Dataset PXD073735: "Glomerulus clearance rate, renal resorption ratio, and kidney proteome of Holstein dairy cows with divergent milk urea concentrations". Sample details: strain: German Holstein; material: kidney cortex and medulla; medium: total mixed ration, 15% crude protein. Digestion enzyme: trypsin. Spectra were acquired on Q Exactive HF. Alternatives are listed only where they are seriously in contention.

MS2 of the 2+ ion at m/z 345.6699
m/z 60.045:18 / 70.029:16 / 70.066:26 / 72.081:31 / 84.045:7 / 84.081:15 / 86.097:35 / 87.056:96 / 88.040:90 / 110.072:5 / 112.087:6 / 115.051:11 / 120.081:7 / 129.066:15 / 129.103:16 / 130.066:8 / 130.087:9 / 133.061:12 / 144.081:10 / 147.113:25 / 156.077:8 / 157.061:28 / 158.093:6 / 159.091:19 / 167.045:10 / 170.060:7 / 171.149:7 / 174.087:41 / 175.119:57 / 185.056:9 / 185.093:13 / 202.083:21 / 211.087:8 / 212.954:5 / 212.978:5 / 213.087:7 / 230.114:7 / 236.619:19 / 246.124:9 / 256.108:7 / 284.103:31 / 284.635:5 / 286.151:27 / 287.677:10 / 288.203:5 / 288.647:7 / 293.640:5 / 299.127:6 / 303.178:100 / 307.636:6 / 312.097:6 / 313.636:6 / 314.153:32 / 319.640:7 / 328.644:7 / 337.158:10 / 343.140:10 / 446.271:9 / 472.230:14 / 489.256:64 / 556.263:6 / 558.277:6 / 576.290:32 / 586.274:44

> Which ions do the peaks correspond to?
- y1 +R, 175.119
- y3 +AG, 303.178
- y4 +W, 489.256
- y5 +S, 576.290
- y5++, 288.647
- b2 +GG, 115.051
- b3 +S, 202.083
- y1-NH3, 158.093
- y3-NH3, 286.151
- y4-NH3, 472.230
- y4-NH3++, 236.619
- y5-H2O, 558.277
- a2, 87.056
- a3, 174.087
- p-NH3++, 337.158
- int. AG, 129.066
- imm(S), 60.045
- imm(R-NH3), 112.087
- imm(W), 159.091

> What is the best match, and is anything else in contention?
GGSWAGR
Reliability: 0.85

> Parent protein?
Protein Niban 2 (NIBAN2, A0AAA9RW37), residues 106 to 112.